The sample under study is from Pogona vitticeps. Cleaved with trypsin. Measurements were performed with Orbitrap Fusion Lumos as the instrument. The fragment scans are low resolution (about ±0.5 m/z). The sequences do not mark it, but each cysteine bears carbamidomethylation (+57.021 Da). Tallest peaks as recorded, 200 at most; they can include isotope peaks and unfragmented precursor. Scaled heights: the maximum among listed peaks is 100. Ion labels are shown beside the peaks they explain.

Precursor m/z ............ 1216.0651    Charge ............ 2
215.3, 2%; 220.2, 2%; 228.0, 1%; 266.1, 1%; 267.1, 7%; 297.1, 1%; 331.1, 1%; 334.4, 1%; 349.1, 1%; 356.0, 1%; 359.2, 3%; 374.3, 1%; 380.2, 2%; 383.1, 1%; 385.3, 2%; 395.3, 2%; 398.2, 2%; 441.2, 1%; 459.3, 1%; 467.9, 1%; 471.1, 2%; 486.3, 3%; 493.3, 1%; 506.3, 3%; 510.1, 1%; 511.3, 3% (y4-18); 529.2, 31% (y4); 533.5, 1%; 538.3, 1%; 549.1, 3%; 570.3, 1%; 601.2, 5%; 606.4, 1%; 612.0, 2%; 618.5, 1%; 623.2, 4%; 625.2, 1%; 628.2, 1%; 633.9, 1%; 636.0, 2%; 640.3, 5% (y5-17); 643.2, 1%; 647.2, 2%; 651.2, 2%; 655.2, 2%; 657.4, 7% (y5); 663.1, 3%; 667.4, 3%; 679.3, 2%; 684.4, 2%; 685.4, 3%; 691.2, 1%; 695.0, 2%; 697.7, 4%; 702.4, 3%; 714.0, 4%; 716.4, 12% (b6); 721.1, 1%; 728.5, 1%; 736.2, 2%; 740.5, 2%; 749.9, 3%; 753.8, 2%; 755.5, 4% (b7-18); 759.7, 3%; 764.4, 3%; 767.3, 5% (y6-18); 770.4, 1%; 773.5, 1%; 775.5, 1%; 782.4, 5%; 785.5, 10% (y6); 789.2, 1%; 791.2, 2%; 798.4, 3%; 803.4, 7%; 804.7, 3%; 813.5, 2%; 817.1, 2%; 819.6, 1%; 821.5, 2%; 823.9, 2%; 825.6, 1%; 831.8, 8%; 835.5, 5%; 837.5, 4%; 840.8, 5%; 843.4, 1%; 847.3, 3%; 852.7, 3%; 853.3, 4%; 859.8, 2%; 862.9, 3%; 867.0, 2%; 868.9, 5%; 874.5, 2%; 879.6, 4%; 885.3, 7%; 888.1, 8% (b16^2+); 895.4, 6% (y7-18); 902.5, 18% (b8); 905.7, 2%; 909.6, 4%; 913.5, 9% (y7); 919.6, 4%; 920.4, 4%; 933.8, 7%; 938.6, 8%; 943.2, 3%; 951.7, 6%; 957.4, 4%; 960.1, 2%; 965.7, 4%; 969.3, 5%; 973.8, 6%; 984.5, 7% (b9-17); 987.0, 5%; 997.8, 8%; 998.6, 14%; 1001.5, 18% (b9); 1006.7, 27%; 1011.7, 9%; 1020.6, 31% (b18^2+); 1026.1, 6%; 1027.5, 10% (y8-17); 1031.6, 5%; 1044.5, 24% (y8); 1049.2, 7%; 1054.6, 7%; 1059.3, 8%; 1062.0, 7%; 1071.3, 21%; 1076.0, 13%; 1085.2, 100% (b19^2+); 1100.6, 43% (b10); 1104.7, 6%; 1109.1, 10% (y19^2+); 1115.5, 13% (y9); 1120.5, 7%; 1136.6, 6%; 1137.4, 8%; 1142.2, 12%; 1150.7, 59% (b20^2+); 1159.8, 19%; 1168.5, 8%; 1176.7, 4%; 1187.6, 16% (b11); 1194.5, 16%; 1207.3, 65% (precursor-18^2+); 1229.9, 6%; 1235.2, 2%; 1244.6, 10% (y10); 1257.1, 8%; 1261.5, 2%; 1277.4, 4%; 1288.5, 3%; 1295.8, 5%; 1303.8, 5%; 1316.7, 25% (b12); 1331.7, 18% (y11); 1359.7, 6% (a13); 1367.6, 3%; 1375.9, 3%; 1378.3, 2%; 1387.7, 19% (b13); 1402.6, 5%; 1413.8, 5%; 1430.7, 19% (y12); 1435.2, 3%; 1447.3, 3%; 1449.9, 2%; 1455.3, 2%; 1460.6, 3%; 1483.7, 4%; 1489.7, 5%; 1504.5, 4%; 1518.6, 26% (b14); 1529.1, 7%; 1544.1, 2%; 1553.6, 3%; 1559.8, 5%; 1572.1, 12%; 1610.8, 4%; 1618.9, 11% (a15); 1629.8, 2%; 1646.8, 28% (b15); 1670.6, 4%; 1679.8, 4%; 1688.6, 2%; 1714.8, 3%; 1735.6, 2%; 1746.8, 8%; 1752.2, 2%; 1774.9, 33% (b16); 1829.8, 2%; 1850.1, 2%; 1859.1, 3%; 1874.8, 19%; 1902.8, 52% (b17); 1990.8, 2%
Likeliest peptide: TIETRDGEVVSEAMQQQHEML
Probability: 0.99
Mods: none
Elemental formula: C99H163N29O38S2
Precursor mass error: +0.1 ppm
Explained intensity: 53%
Backbone bonds with an ion: 15 of 20
Measured neutral mass: 2430.116 Da
Residues whose order the peaks leave open: T1-I2, E3-D6, G7-E8